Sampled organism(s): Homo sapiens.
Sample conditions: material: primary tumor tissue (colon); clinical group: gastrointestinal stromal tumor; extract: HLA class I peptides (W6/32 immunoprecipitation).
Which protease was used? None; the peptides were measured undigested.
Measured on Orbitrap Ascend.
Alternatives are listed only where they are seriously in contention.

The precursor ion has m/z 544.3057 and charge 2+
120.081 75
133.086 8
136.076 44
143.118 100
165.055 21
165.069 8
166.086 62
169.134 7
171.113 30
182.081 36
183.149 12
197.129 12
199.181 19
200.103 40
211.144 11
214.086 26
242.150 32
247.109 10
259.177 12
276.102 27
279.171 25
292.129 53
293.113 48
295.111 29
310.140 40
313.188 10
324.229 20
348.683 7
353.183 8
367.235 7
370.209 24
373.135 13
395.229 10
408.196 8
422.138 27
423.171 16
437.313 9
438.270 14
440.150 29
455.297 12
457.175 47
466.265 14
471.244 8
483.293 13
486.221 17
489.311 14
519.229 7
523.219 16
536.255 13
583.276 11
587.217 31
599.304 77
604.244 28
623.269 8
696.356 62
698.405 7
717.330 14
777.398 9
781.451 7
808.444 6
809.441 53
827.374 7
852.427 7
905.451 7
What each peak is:
599.304  b(5)
120.081  Imm-F
696.356  b(6)
166.086  y(1)
809.441  b(7)
279.171  y(2)
324.229  int PLI
199.181  a(2)
486.221  int IDEQ
489.311  y(4)
373.135  int DEQ
471.244  b(4)
781.451  a(7)
Proposed peptides:
- IIDEQPLIF [99%]
Chemical formula: C52H82N10O15
Mass error: +0.7 ppm
Matched intensity: 30%
Backbone bonds with an ion: 5 of 8
Protein match: LIM and senescent cell antigen-like-containing domain protein 1 (LIMS1, P48059)
Protein positions: 141-149
Protein's organism: Homo sapiens
Probably co-isolated: GLAQIFM[Oxidation]QY/2 at m/z 543.77, with b(2) 171.113, y(1) 182.081, b(3) 242.150, y(2) 310.140, b(4) 370.209, y(3) 457.175, b(5) 483.293, y(4) 604.244, y(5) 717.330, b(7) 777.398, b(8) 905.451